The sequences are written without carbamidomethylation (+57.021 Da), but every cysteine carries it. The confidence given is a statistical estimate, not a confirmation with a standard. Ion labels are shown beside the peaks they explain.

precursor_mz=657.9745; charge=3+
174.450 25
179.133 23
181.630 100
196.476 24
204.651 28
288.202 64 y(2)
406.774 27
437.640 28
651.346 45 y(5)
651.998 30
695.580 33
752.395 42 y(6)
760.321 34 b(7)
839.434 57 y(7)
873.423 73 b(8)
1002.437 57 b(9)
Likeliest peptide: LHSYGDSLEMSTFTDLR (fairly high)
Mods: none | Molecular formula: C85H130N22O30S | Cleavages seen: 7 of 16 | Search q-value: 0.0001 | Neutral mass: 1970.902 Da | Residues the ladder does not order: L1-S7, F13-D15, L16-R17

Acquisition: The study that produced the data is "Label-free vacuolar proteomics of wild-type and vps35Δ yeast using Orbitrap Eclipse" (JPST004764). The sample under study is from Saccharomyces cerevisiae. The study asks which proteins, especially retromer cargoes, accumulate in the vacuole when the retromer subunit Vps35 is missing. Vacuoles were isolated from wild-type and vps35 deletion budding yeast grown to stationary phase and compared by label-free proteomics. Sample conditions: strain: BY4741; material: isolated vacuoles; genotype: vps35 deletion; time: stationary phase. Enzyme: trypsin. The spectra come from Orbitrap Eclipse, and fragmentation was by HCD.